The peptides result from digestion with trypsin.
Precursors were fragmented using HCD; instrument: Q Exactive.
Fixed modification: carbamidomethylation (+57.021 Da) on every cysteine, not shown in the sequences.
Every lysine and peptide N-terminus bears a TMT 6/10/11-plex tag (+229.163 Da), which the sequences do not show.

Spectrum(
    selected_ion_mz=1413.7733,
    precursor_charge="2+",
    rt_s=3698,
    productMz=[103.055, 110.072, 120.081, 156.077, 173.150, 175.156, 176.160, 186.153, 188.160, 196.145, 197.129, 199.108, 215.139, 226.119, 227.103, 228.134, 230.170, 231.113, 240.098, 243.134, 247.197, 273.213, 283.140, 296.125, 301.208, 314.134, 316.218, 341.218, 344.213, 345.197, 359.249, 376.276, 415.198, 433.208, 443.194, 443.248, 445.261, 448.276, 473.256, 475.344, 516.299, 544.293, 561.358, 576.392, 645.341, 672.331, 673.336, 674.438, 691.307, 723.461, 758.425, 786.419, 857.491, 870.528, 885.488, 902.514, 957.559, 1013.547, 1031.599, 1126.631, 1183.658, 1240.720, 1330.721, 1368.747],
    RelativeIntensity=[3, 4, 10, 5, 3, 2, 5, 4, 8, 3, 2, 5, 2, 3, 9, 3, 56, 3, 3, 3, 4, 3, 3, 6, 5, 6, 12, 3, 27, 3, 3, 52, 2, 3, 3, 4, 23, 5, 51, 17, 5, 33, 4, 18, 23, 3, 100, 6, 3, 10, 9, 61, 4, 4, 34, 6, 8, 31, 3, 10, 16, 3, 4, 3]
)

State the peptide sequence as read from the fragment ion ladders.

A neutral mass of 2825.532 Da follows from the precursor at m/z 1413.7733 with charge 2+.

Stepping through the y ions from the C-terminus, beginning from water plus a proton (19.018):
y1 376.276: +357.258 = K(+229.16)
y2 475.344: +99.068 = V
y3 576.392: +101.048 = T
y4 723.461: +147.069 = F
y5 870.528: +147.067 = F
y6 957.559: +87.031 = S
y8 1183.658: +226.099 = possibly E + P (order not shown)
y9 1330.721: +147.063 = F
Spacing between the final y ion and MH+: 1495.82 = an unresolved gap

b fragments, read from the N-terminus, starting with one proton (1.007):
b1 344.213: +343.206 = N with the terminal +229.16
b2 473.256: +129.043 = E
b3 544.293: +71.037 = A
b4 673.336: +129.043 = E
b5 786.419: +113.083 = L/I
b6 885.488: +99.069 = V
b7 1013.547: +128.059 = Q
b8 1126.631: +113.084 = L/I
b10 1368.747: +242.116 = possibly E + L/I, or N + Q (order not shown)

Across the two ladders, b 1368.747 to the complement of y 1330.721: 128.08 = Q

What the steps support is NEAELVQL[gap 242.116]QF[gap 226.099]SFFTVK; they leave the rest open. Any L could be I.

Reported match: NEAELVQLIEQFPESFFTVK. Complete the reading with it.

Gap 242.116 -> IE (242.127)
Gap 226.099 -> PE (226.095)
Its calculated mass is 2825.526 Da, and the precursor gives 2825.532.

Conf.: 0.99
Ions assigned: y1 376.28, y2 475.34, y3 576.39, y4 723.46, y5 870.53, y6 957.56, y8 1183.66, y9 1330.72, b1 344.21, b2 473.26, b3 544.29, b4 673.34, b5 786.42, b6 885.49, b7 1013.55, b8 1126.63, b10 1368.75, y1-17 359.25, a1 316.22, a2 445.26, a3 516.30, a4 645.34, a5 758.43, a6 857.49, internal PE-28 199.11, internal EL-28 215.14, internal PE 227.10, internal VQ 228.13, internal EL 243.13, internal PES-18 296.13, internal PES 314.13, internal LVQ 341.22, imm(F) 120.08, tag ion 230.17